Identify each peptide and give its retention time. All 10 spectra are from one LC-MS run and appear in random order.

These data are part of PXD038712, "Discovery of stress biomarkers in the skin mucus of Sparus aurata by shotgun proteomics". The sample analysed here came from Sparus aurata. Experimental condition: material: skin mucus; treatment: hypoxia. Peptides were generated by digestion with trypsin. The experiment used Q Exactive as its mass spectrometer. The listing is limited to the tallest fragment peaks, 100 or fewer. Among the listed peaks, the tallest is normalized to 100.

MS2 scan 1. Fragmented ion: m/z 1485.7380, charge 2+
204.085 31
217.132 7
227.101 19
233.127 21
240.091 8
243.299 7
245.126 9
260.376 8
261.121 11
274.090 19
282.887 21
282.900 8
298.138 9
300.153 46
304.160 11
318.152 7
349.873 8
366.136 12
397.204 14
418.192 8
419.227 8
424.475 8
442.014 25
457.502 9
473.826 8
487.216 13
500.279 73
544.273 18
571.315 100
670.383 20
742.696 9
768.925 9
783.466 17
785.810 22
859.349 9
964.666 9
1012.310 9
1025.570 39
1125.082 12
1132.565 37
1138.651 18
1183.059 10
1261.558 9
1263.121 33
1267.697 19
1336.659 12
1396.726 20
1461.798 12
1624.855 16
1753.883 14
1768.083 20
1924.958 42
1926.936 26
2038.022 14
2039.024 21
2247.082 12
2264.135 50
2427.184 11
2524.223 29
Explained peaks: {"y2": 304.160, "y4": 500.279, "y5": 571.315, "y6": 670.383, "y7": 783.466, "y9": 1025.570, "y10": 1138.651, "y11": 1267.697, "y12": 1396.726, "y14": 1624.855, "y15": 1753.883, "y17": 1924.958, "y18": 2038.022, "y20": 2264.135, "y20++": 1132.565, "y21": 2427.184, "y22": 2524.223, "b3": 300.153, "b5": 544.273, "y20-NH3": 2247.082, "int FP-CO": 217.132, "int PE": 227.101, "int PY-CO": 233.127, "int FP": 245.126, "int PY": 261.121, "int PEIG": 397.204, "int PYPE": 487.216, "y18 M+1": 2039.024}
ID: AEVFPYPEIGNEEVEEINQLVAPVER (prob. 0.99)
tR = 146.8 min

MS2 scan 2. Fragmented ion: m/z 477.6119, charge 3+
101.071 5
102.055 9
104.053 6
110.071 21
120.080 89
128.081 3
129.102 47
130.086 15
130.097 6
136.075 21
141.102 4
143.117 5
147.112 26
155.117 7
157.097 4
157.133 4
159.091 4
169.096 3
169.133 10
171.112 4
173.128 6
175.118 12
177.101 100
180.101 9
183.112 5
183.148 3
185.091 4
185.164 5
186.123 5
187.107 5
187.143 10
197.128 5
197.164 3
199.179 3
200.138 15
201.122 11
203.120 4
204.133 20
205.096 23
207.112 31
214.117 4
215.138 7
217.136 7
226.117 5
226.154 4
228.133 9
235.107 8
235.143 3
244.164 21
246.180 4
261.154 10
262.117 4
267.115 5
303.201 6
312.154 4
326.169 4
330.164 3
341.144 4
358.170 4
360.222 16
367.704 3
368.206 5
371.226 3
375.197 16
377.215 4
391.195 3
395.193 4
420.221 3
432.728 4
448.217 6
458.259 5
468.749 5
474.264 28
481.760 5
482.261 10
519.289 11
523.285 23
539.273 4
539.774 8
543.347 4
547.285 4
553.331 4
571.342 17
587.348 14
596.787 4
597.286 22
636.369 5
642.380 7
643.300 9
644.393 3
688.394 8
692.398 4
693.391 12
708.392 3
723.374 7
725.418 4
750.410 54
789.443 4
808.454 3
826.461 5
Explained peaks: {"y1": 147.112, "y2": 261.154, "y3": 375.197, "y4": 474.264, "y5": 587.348, "y6": 688.394, "y7": 789.443, "b3": 371.226, "b4": 458.259, "b5": 571.342, "b6": 642.380, "y1-H2O": 129.102, "y1-NH3": 130.086, "y3-NH3": 358.170, "b5-H2O": 553.331, "b7-H2O": 725.418, "b8-H2O": 826.461, "a5": 543.347, "immonium E": 102.055}
ID: KLESIATTLVNNK (prob. 0.99)
Probable co-eluting peptide: GFGGIYGVGK [z=2] - y2 204.133, b2 205.096, b3 262.117, y3 303.201, y4 360.222, y5 523.285, y6 636.369, y7 693.391, y8 750.410
tR = 71.2 min

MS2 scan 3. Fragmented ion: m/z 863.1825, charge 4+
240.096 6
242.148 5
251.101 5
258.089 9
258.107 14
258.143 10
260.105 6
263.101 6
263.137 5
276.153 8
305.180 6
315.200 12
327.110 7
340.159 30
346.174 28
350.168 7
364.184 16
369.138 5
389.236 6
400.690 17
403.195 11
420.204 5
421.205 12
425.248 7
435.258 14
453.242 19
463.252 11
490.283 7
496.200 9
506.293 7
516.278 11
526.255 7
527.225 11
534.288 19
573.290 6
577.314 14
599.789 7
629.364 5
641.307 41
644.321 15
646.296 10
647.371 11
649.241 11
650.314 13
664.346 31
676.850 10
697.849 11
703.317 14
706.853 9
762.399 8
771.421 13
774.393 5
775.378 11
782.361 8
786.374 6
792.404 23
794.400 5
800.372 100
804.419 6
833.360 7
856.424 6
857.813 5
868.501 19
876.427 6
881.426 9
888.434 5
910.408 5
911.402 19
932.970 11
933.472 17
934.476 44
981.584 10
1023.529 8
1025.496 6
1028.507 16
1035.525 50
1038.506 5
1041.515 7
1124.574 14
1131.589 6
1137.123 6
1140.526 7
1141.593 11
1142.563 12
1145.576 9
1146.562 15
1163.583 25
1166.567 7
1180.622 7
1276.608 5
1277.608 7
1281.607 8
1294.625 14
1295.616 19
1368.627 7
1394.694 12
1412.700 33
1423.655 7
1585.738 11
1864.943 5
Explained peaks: {"y3": 305.180, "y4": 420.204, "y6": 646.296, "y7": 703.317, "y8": 800.372, "y8++": 400.690, "y10": 1041.515, "y11": 1142.563, "y15": 1585.738, "y23++": 1281.607, "b6": 644.321, "b8": 888.434, "b9++": 526.255, "b10++": 599.789, "b11++": 650.314, "b12": 1412.700, "b12++": 706.853, "b15++": 876.427, "b16": 1864.943, "b16++": 932.970, "y8-H2O": 782.361, "y9-NH3": 911.402, "b11-H2O++": 641.307, "b12-H2O": 1394.694, "b12-H2O++": 697.849, "int PQN": 340.159, "int IPQN": 453.242, "int PGPED": 496.200, "b16++ M+1": 933.472}
ID: LGQHAHPFYFTIPQNLPC[+57.0215]SVTLQPGPEDTGK (prob. 0.99)
Probable co-eluting peptide: LSYVALDFEQEMQTAAQSSTLEK [z=3] - y2 276.153, b3 364.184, y3 389.236, b4 463.252, y4 490.283, b5 534.288, y5 577.314, b6 647.371, y6 664.346, b7 762.399, y7 792.404, y9 934.476, y10 1035.525, b9 1038.506, y11 1163.583, b10 1166.567, y12 1294.625, y13 1423.655
tR = 145.5 min

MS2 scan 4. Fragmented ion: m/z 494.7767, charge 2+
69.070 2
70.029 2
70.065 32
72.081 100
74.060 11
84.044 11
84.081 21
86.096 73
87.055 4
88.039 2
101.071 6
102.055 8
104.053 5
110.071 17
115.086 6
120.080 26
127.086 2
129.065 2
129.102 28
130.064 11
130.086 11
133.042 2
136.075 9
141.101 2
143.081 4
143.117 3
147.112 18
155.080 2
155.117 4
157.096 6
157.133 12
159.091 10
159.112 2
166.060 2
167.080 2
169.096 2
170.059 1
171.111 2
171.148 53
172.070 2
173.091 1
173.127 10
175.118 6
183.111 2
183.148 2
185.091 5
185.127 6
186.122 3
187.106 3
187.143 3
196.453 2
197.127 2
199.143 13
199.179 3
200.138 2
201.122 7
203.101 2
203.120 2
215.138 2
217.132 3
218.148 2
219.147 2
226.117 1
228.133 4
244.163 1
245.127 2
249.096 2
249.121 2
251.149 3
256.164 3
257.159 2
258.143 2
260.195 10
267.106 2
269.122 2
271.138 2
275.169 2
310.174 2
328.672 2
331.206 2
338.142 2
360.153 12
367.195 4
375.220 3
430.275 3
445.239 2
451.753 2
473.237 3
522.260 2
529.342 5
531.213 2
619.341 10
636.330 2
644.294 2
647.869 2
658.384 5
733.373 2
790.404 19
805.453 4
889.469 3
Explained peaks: {"y1": 147.112, "y2": 260.195, "y3": 375.220, "y5": 619.341, "y5++": 310.174, "y6++": 367.195, "y7": 790.404, "y8": 889.469, "y8++": 445.239, "b2": 199.143, "b3": 256.164, "y1-H2O": 129.102, "y1-NH3": 130.086, "a2": 171.148, "int VG": 157.096, "int GN": 172.070, "int PF-CO": 217.132, "int PF": 245.127, "int GNP": 269.122, "int VGN": 271.138, "int PFD": 360.153, "int PFDL": 473.237, "immonium P": 70.065, "immonium V": 72.081, "immonium K-NH3": 84.081, "immonium L/I": 86.096, "immonium N": 87.055, "immonium D": 88.039, "immonium F": 120.080}
ID: VVGNPFDLK (prob. 0.99)
tR = 81.1 min

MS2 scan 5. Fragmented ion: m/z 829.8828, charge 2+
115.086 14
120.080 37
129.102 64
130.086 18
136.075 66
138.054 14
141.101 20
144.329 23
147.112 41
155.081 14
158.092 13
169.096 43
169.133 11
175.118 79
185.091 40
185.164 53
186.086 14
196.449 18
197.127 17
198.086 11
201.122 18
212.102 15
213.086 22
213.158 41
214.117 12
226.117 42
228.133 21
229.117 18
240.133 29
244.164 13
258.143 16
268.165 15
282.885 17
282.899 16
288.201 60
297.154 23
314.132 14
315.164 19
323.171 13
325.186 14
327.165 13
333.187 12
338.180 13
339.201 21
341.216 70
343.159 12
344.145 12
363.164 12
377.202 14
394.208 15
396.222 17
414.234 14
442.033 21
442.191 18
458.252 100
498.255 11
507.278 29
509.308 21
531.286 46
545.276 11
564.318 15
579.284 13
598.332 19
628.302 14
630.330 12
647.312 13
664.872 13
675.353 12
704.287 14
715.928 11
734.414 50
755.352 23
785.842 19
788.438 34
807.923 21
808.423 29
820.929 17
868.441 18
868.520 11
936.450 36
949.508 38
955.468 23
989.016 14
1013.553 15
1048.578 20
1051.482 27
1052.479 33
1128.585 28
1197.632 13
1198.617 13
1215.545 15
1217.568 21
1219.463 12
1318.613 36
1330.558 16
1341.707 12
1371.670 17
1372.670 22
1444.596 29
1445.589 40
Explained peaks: {"y1": 147.112, "y3": 377.202, "y6": 755.352, "y7": 868.441, "y8": 955.468, "y10": 1217.568, "y11": 1318.613, "b2": 213.086, "b4": 442.191, "b6": 704.287, "y1-H2O": 129.102, "y1-NH3": 130.086, "y2-H2O": 258.143, "a2": 185.091, "immonium F": 120.080, "immonium Y": 136.075}
ID: DPQTDFSLNTYTEK (prob. 0.99)
tR = 89.9 min

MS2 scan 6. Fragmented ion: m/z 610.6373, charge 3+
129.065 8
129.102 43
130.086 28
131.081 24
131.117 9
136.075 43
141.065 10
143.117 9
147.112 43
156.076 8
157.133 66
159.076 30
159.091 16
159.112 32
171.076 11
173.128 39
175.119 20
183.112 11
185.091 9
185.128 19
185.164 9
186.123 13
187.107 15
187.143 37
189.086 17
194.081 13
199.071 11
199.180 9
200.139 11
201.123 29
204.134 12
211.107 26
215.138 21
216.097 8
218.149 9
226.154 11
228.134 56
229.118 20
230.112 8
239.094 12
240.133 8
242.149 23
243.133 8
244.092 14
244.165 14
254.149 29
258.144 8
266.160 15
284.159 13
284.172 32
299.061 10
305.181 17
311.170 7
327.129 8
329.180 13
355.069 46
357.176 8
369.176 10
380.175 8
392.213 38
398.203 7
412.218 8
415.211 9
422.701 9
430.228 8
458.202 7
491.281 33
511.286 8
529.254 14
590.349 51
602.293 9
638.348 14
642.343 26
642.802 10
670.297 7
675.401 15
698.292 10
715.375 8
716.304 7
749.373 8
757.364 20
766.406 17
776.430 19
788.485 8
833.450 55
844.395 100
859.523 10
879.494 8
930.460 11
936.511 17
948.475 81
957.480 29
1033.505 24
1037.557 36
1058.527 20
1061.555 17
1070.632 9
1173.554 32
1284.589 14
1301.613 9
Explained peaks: {"y1": 147.112, "y2": 284.172, "y3": 415.211, "y4": 529.254, "y5": 642.343, "y6": 757.364, "y7": 844.395, "y7++": 422.701, "y8": 957.480, "y9": 1058.527, "y10": 1173.554, "y11": 1301.613, "b2": 228.134, "b3": 329.180, "y1-H2O": 129.102, "y1-NH3": 130.086, "y2-H2O": 266.160, "y11-NH3": 1284.589, "y11-NH3++": 642.802, "b2-NH3": 211.107, "b3-H2O": 311.170, "b4-H2O": 398.203, "b5-H2O": 511.286, "a2": 200.139, "int LQD": 357.176, "int QTSL": 430.228}
ID: VQTSLQDTISDLNMHK (prob. 0.99)
Probable co-eluting peptide: GTLDGWVVSSAK [z=2] - b2 159.076, y2 218.149, y3 305.181, y4 392.213, y5 491.281, y6 590.349, y7 776.430, y8 833.450, y9 948.475, y10 1061.555
tR = 86.5 min

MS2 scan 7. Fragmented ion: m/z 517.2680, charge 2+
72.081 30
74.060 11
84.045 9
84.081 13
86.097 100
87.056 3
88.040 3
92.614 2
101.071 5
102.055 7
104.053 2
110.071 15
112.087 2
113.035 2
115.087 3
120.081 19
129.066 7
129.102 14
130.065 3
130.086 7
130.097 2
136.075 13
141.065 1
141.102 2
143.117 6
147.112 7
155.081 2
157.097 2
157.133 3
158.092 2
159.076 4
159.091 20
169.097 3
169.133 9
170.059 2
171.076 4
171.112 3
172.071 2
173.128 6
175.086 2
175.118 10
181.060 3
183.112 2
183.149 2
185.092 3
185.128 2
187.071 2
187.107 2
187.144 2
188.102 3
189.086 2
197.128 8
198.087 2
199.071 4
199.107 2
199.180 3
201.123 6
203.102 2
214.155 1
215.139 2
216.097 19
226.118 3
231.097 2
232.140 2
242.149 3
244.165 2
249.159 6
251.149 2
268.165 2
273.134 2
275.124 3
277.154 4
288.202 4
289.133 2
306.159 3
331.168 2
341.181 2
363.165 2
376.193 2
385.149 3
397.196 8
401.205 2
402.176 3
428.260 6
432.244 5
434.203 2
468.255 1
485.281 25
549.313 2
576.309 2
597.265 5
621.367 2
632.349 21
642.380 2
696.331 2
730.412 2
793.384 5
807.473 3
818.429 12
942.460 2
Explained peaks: {"y1": 175.118, "y2": 232.140, "y4": 428.260, "y5": 485.281, "y6": 632.349, "y7": 818.429, "b2": 216.097, "b3": 402.176, "y1-NH3": 158.092, "y5-NH3": 468.255, "y7-NH3++": 401.205, "b2-H2O": 198.087, "b2-NH3": 199.071, "b3-NH3": 385.149, "a1": 74.060, "a2": 188.102, "immonium V": 72.081, "immonium N": 87.056, "immonium R-NH3": 112.087, "immonium F": 120.081, "immonium W": 159.091}
ID: TNWFGPVGR (prob. 0.90)
tR = 87.1 min

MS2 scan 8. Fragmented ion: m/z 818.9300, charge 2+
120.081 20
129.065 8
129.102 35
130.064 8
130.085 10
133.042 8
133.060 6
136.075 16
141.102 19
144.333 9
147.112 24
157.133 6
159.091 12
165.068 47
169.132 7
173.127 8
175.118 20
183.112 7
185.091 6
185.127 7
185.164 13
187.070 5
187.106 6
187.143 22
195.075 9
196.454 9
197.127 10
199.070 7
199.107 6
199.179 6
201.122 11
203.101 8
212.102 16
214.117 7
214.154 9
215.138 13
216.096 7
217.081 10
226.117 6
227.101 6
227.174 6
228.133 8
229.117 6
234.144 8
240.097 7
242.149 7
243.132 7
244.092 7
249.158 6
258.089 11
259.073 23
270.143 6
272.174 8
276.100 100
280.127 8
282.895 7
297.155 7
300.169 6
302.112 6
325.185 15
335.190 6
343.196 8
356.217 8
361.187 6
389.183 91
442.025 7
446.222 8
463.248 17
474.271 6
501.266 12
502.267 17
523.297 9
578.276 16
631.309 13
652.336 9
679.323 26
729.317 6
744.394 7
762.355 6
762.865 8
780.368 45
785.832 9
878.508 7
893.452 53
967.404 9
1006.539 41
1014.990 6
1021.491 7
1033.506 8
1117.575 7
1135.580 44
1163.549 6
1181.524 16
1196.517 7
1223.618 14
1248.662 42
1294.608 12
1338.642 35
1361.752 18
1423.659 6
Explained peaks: {"y1": 147.112, "y2": 234.144, "y3": 335.190, "y4": 463.248, "y5": 578.276, "y6": 679.323, "y7": 780.368, "y8": 893.452, "y9": 1006.539, "y10": 1135.580, "y11": 1248.662, "y12": 1361.752, "b2": 276.100, "b3": 389.183, "b4": 502.267, "b5": 631.309, "b6": 744.394, "y1-H2O": 129.102, "y1-NH3": 130.085, "y4-NH3": 446.222, "y7-H2O": 762.355, "y10-H2O": 1117.575, "b2-CH4SO": 212.102, "b2-H2O": 258.089, "b2-NH3": 259.073, "b3-CH4SO": 325.185, "a3": 361.187, "a4": 474.271, "int TT-H2O": 185.091, "int TD-H2O": 199.070, "int LL-CO": 199.179, "int TT": 203.101, "int QL-CO": 214.154, "int DQ-CO": 216.096, "int TD": 217.081, "int LL": 227.174, "int QL": 242.149, "int LE": 243.132, "int DQ": 244.092, "int LLE": 356.217}
ID: M[+15.9949]QLLEIITTDQTSK (prob. 0.99)
Probable co-eluting peptide: TIQIC[+57.0215]TETLEC[+57.0215]LR [z=2] - y1 175.118, b2 215.138, b3 343.196, y8 1021.491, y9 1181.524, y10 1294.608
tR = 102.8 min

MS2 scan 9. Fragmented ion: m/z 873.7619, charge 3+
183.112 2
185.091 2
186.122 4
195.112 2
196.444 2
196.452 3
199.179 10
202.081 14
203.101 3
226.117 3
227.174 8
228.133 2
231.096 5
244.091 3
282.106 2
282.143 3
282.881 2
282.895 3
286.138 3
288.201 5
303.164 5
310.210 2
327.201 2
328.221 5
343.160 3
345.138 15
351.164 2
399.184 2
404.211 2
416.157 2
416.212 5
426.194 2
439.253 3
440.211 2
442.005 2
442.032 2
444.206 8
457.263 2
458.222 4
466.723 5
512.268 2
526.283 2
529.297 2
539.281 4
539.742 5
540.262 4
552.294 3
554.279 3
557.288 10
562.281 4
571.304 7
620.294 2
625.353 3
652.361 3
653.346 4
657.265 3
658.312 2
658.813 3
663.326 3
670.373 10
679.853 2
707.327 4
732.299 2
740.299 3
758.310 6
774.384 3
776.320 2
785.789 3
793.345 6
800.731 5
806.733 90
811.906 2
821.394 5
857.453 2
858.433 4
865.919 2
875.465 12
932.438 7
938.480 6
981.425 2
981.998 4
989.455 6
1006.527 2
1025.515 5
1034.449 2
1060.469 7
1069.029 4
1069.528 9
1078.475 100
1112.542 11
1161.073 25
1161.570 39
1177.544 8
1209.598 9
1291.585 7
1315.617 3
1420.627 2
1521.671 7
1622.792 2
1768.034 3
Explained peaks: {"y5++": 282.143, "y6": 620.294, "y7": 707.327, "y9": 932.438, "y9++": 466.723, "y10": 989.455, "y14": 1315.617, "y14++": 658.312, "y17": 1622.792, "y17++": 811.906, "y19++": 938.480, "y20++": 981.998, "y21++": 1025.515, "y22++": 1069.029, "y23++": 1112.542, "y24++": 1161.073, "y24+++": 774.384, "y25++": 1209.598, "y25+++": 806.733, "b2": 202.081, "b3-NH3": 282.106, "y14++ M+1": 658.813, "y22++ M+1": 1069.528, "y24++ M+1": 1161.570}
ID: SNPPSSSSPRPPLPSAAGPQSGASTER (prob. 0.99)
tR = 45.3 min

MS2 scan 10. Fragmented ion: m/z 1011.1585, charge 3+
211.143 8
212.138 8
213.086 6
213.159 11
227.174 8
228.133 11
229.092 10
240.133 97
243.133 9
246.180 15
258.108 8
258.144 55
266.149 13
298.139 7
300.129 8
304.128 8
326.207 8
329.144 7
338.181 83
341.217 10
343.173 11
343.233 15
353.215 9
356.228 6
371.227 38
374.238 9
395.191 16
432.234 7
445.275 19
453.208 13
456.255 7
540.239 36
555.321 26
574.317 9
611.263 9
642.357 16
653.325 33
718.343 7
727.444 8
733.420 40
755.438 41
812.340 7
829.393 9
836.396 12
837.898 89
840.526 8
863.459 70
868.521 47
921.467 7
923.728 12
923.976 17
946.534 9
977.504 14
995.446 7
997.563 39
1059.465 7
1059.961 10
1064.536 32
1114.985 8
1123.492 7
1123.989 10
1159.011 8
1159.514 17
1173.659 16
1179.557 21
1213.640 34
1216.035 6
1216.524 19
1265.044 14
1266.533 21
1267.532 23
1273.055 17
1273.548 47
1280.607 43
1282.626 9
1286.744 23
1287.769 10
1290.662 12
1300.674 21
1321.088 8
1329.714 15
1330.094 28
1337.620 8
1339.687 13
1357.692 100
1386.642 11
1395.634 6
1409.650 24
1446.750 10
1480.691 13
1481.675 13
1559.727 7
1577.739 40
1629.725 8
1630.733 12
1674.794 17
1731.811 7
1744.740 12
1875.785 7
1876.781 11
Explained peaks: {"y2": 338.181, "y3": 453.208, "y4": 540.239, "y5": 653.325, "y7": 863.459, "y7++": 432.234, "y8": 977.504, "y9": 1064.536, "y10": 1179.557, "y11": 1280.607, "y12": 1409.650, "y13": 1480.691, "y14": 1577.739, "y15": 1674.794, "y15++": 837.898, "y16": 1731.811, "b3": 343.173, "b4": 456.255, "b5": 555.321, "b6": 642.357, "b7": 755.438, "b8": 868.521, "b9": 997.563, "b11": 1213.640, "b12": 1300.674, "b13": 1357.692, "y14-H2O": 1559.727, "y15-NH3++": 829.393, "b13-H2O": 1339.687, "a7": 727.444, "a8": 840.526, "int PI": 211.143, "int LV": 213.159, "int LL": 227.174, "int LE": 243.133, "int PPA": 266.149, "int PAE": 298.139, "int PPAE": 395.191, "int PPAETD": 611.263}
ID: RADLVSLLETDSGPPAETDSNPILSDYR (prob. 0.90)
Probable co-eluting peptide: GTVLINNAQELMDFSKGEEDMMEAQVK [z=3] - y2 246.180, b3 258.144, b4 371.227, y3 374.238, y4 445.275, y5 574.317, y7 836.396, y11 1266.533
tR = 142.2 min